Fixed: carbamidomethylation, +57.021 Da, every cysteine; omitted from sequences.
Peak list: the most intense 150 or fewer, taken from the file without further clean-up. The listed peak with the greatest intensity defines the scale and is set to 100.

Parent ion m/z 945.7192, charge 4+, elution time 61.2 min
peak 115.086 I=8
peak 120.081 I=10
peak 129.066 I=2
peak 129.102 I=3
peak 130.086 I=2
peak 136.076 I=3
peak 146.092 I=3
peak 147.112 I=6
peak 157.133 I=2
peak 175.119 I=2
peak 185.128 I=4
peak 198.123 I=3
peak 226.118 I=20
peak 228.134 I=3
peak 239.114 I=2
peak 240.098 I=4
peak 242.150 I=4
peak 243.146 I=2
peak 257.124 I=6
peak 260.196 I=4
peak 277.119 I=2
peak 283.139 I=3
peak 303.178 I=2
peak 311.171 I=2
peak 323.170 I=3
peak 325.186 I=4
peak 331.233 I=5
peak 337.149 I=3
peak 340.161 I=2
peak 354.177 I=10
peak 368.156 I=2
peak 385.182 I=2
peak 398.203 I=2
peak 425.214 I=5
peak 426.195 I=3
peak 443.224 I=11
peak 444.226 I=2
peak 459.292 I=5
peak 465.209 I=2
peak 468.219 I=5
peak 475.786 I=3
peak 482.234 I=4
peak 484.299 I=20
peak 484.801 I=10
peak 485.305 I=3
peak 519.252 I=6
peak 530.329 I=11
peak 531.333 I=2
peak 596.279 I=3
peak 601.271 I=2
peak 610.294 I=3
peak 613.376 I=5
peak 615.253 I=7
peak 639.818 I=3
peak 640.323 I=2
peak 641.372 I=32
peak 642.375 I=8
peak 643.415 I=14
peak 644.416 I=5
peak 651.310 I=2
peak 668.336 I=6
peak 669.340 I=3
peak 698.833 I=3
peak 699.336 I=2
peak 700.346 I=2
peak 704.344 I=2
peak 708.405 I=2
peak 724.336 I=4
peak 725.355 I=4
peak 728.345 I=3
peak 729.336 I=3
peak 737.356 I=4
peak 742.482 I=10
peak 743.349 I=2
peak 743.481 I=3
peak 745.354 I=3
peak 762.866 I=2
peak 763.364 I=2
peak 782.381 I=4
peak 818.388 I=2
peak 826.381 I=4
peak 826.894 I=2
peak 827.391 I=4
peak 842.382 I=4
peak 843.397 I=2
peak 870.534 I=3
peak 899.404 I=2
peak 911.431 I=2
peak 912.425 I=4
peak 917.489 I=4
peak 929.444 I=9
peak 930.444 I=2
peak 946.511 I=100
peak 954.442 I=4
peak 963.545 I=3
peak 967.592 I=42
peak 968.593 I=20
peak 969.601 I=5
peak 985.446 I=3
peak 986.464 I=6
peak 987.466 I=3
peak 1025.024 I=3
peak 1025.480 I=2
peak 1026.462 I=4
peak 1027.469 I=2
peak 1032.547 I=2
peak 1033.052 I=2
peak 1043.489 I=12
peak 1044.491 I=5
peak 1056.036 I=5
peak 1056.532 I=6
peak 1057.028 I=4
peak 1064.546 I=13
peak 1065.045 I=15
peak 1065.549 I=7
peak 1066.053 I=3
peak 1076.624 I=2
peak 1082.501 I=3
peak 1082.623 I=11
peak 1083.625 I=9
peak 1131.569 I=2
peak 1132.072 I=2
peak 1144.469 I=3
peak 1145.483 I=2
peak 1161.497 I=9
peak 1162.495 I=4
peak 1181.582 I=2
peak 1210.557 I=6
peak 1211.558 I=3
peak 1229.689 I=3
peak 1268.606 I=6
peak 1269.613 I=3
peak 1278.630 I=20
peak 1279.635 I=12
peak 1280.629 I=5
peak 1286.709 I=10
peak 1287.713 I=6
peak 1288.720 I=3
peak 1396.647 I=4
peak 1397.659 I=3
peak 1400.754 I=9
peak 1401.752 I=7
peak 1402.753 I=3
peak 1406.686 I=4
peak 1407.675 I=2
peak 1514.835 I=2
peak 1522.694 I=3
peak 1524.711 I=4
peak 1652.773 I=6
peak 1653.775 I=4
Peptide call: LAGSNPQGGFGGPQQQQPQQNM[Oxidation]LNGFDPQVLAQALK
ID confidence: almost certain
Alternative assignments: none in contention
Calculated monoisotopic mass: 3778.8486 Da | Error: -0.2 ppm | Explained intensity: 58% | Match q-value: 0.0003 | Precursor neutral mass: 3778.848 Da
Fragment ions: [(147.11, "y1"), (260.20, "y2"), (331.23, "y3"), (459.29, "y4"), (530.33, "y5"), (643.42, "y6"), (742.48, "y7"), (870.53, "y8"), (967.59, "y9"), (484.30, "y9^2+"), (1082.62, "y10"), (1229.69, "y11"), (1286.71, "y12"), (1400.75, "y13"), (1064.55, "y19^2+"), (185.13, "b2"), (242.15, "b3"), (443.22, "b5"), (668.34, "b7"), (725.36, "b8"), (782.38, "b9"), (929.44, "b10"), (986.46, "b11"), (1043.49, "b12"), (1268.61, "b14"), (1396.65, "b15"), (1524.71, "b16"), (1652.77, "b17"), (129.10, "y1-18"), (130.09, "y1-17"), (475.79, "y9-17^2+"), (1032.55, "y19-64^2+"), (1056.04, "y19-17^2+"), (311.17, "b4-18"), (425.21, "b5-18"), (426.20, "b5-17"), (651.31, "b7-17"), (911.43, "b10-18"), (912.43, "b10-17"), (1025.48, "b12-18"), (1026.46, "b12-17"), (157.13, "a2"), (129.07, "AG internal"), (198.12, "PQ-28 internal"), (226.12, "PQ internal"), (228.13, "LN internal"), (257.12, "QQ internal"), (283.14, "PQG internal"), (325.19, "PQV internal"), (340.16, "NPQ internal"), (354.18, "PQQ internal"), (385.18, "QQQ internal"), (468.22, "PQQN internal"), (482.23, "PQQQ internal"), (610.29, "PQQQQ internal"), (615.25, "PQQNM[Oxidation] internal"), (120.08, "Imm-F"), (444.23, "b5 13C"), (484.80, "y9^2+ 13C"), (485.31, "y9^2+ 13C2"), (531.33, "y5 13C"), (644.42, "y6 13C"), (669.34, "b7 13C"), (743.48, "y7 13C"), (930.44, "b10 13C"), (968.59, "y9 13C"), (969.60, "y9 13C2"), (987.47, "b11 13C"), (1027.47, "b12-17 13C"), (1033.05, "y19-64^2+ 13C"), (1044.49, "b12 13C"), (1056.53, "y19-17^2+ 13C"), (1057.03, "y19-17^2+ 13C2"), (1065.05, "y19^2+ 13C"), (1065.55, "y19^2+ 13C2"), (1066.05, "y19^2+ 13C3"), (1083.63, "y10 13C"), (1269.61, "b14 13C"), (1287.71, "y12 13C"), (1288.72, "y12 13C2"), (1397.66, "b15 13C"), (1401.75, "y13 13C"), (1402.75, "y13 13C2"), (1653.78, "b17 13C")]

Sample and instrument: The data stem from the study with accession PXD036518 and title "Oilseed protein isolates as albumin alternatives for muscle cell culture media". Sample details: organism: Brassica napus; material: rapeseed protein isolate; extract: alkaline extraction, acid precipitation, soluble at pH 7.2, ultrafiltration 3 kDa. Digestion protease: trypsin. Instrument and fragmentation method: Orbitrap Exploris 480, HCD.